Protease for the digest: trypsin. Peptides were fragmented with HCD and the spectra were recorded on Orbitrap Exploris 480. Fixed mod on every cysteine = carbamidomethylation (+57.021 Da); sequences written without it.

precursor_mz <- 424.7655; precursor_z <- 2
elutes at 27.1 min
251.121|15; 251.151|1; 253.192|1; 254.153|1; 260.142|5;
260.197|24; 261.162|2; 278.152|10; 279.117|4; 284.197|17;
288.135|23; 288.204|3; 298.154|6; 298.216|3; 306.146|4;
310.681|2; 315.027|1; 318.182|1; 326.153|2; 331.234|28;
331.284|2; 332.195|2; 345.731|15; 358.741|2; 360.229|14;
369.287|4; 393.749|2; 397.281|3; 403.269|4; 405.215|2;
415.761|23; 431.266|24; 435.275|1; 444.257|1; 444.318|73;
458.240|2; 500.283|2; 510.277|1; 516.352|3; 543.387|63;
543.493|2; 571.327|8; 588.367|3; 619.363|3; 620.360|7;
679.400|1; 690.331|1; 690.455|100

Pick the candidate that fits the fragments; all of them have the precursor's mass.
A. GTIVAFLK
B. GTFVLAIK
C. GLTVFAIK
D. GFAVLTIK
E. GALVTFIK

(B)
Matched fragment ions of the b and y series: 3 for A, 8 for B, 2 for C, 1 for D and 1 for E.

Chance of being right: 0.99
Explained peaks: 260.197 -> y2, 278.152 -> a3, 284.197 -> VLA internal, 288.135 -> b3-H2O, 306.146 -> b3, 331.234 -> y3, 345.731 -> y6++, 360.229 -> FVL internal, 397.281 -> VLAI internal, 405.215 -> b4, 415.761 -> prec-H2O++, 431.266 -> FVLA internal, 444.318 -> y4, 500.283 -> b5-H2O, 543.387 -> y5, 571.327 -> b6-H2O, 690.455 -> y6